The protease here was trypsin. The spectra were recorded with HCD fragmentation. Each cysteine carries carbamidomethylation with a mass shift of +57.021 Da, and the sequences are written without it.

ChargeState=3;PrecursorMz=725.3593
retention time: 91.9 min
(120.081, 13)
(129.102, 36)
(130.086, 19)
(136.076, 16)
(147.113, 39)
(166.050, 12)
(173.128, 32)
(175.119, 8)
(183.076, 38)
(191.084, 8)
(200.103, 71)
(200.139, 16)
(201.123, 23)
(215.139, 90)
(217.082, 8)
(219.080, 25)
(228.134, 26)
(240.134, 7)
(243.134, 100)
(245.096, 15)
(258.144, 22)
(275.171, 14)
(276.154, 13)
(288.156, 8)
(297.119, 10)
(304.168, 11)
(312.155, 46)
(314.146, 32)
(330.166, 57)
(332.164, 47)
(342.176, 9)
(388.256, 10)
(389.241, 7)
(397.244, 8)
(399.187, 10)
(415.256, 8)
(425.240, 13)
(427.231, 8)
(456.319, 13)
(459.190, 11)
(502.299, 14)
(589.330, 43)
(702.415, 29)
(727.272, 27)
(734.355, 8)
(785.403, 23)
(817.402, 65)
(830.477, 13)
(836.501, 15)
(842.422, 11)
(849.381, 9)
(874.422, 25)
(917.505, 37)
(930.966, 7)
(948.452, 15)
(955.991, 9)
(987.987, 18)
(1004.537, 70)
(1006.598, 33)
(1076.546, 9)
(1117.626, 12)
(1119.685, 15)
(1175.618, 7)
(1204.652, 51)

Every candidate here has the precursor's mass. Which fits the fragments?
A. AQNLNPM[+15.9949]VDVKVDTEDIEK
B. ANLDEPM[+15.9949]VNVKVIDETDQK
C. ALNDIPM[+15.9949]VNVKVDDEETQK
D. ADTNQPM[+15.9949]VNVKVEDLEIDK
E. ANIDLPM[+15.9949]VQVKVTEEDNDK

A
Matching b and y ions: 15 for A, 3 for B, 2 for C, 1 for D and 2 for E.

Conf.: 0.99
Fragment ions:
147.113 → y1 +K
276.154 → y2 +E
389.241 → y3 +I
734.355 → y6 +TED
849.381 → y7 +D
948.452 → y8 +V
1076.546 → y9 +K
1175.618 → y10 +V
817.402 → y14++
874.422 → y15++ +N
930.966 → y16++ +L
987.987 → y17++ +N
200.103 → b2 +AQ
314.146 → b3 +N
427.231 → b4 +L
129.102 → y1-H2O
130.086 → y1-NH3
258.144 → y2-H2O
785.403 → y14-CH4SO++
842.422 → y15-CH4SO++
955.991 → y17-CH4SO++
183.076 → b2-NH3
297.119 → b3-NH3
342.176 → internal-NLN
459.190 → internal-PM[+15.9949]VD
Apparently also in the isolation window: IESLSSQLSNLQK, charge 2, m/z 723.90; its peaks: b2 243.134, y2 275.171, b3 330.166, y3 388.256, y4 502.299, y5 589.330, y6 702.415, y7 830.477, y8 917.505, y9 1004.537, y10 1117.626, y11 1204.652